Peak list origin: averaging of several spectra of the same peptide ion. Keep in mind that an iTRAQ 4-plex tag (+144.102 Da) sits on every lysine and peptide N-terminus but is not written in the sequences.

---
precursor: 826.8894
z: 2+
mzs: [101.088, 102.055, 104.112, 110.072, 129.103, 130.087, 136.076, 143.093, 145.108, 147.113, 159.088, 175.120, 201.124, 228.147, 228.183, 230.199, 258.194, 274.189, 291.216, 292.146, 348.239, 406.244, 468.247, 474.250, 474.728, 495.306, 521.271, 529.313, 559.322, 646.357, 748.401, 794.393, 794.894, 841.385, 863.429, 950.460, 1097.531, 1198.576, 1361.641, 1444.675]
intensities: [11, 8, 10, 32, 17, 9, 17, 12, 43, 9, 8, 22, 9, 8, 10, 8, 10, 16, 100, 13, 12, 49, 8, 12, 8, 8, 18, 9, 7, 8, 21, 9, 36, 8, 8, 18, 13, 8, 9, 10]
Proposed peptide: M[+15.9949]YTFSDNIDDK
Assignment confidence: 99%
Modifications: oxidation on M1
Elemental formula: C66[13C]6H109N15[15N]2O25S
Calculated mass: 1651.7643 Da
Bond coverage: 9 of 10
Matched peaks: 136.08 [imm(Y)] | 145.11 [tag ion] | 274.19 [y1-NH3] | 291.22 [y1] | 292.15 [b1] | 406.24 [y2] | 521.27 [y3] | 748.40 [y5] | 794.89 [precursor-CH4SO²⁺] | 841.39 [b6-CH4SO] | 863.43 [y6] | 950.46 [y7] | 1097.53 [y8] | 1198.58 [y9] | 1361.64 [y10]

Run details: The sample originates from Plasmodium falciparum. Fragmentation was done with HCD.